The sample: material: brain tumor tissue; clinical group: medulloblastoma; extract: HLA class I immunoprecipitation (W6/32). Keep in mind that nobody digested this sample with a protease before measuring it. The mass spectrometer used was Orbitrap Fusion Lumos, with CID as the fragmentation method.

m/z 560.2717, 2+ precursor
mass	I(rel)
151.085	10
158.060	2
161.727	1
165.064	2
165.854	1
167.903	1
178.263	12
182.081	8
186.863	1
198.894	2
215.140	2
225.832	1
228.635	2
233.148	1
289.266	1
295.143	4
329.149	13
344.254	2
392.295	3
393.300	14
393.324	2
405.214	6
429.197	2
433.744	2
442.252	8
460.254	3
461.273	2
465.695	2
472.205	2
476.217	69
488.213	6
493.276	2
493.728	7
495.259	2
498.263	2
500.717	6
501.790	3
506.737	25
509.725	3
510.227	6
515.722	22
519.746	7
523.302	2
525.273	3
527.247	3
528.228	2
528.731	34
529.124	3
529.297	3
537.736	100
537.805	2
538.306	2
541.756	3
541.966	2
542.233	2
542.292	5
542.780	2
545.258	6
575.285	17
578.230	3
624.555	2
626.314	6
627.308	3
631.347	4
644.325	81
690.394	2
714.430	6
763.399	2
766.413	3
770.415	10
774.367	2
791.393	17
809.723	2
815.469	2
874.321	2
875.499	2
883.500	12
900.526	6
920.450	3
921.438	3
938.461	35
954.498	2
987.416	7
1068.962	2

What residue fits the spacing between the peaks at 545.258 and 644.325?
The separation is 99.067, consistent with valine (V) at residue mass 99.068.

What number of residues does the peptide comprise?
9 amino acid residues.

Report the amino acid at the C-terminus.
Y, that is, tyrosine.

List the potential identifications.
VTETNVFFY
Confidence in the match: 0.99

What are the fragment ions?
y1 at 182.081 | y2 at 329.149 | y3 at 476.217 | b5-H2O at 527.247 | b5-NH3 at 528.228 | b5 at 545.258 | y4 at 575.285 | b6-H2O at 626.314 | b6 at 644.325 | a7 at 763.399 | b7-NH3 at 774.367 | b7 at 791.393 | b8-H2O at 920.450 | b8-NH3 at 921.438 | b8 at 938.461

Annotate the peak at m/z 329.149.
m/z 329.149 represents y2, namely the last 2 residues (FY), charge 1+.

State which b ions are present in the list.
b5, b6, b7 and b8.

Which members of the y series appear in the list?
y1, y2, y3 and y4.